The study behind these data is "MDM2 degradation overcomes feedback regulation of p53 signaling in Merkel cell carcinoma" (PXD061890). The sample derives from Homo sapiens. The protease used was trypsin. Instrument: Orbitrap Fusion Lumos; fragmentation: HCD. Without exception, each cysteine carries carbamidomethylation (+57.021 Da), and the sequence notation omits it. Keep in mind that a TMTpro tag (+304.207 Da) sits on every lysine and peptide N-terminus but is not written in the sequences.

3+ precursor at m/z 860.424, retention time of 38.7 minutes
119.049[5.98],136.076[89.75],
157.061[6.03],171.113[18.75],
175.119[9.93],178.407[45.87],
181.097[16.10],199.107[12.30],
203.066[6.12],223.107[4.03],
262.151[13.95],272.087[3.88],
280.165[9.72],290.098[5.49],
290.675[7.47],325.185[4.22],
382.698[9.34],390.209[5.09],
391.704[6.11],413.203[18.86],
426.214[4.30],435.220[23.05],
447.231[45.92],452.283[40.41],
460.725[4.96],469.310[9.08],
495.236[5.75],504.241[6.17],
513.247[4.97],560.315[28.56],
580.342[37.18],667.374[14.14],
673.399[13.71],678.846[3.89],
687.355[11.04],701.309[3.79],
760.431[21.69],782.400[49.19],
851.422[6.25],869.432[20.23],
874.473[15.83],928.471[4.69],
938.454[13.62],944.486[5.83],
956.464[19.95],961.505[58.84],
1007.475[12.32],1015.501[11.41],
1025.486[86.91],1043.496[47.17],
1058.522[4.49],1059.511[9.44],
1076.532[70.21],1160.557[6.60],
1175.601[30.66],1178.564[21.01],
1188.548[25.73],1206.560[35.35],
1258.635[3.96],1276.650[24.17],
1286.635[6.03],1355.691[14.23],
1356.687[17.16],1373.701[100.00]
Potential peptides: {"FQSDSSSYPTVDSNSLLGQSR": "near certain"}
PTMs: only the fixed ones; Chemical formula: C103[13C]7H172N28[15N]2O41; Monoisotopic mass: 2578.2472 Da; Matched intensity: 86%; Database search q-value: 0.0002; Observed mass: 2578.250 Da
Fragment ions:
175.119 → y1
262.151 → y2
390.209 → y3
447.231 → y4
560.315 → y5
673.399 → y6
760.431 → y7
874.473 → y8
961.505 → y9
1076.532 → y10
1175.601 → y11
1276.650 → y12
1373.701 → y13
687.355 → y13++
452.283 → b1
580.342 → b2
667.374 → b3
782.400 → b4
869.432 → b5
956.464 → b6
1043.496 → b7
1206.560 → b8
944.486 → y9-NH3
1058.522 → y10-H2O
1059.511 → y10-NH3
1258.635 → y12-H2O
1355.691 → y13-H2O
678.846 → y13-NH3++
851.422 → b5-H2O
938.454 → b6-H2O
1025.486 → b7-H2O
1188.548 → b8-H2O
928.471 → a6
1015.501 → a7
1178.564 → a8
171.113 → int LG
181.097 → int PT-H2O
199.107 → int PT
203.066 → int SD
272.087 → int SDS-H2O
290.098 → int SDS
413.203 → int PTVD
136.076 → imm(Y)
1356.687 → y13-H2O isotope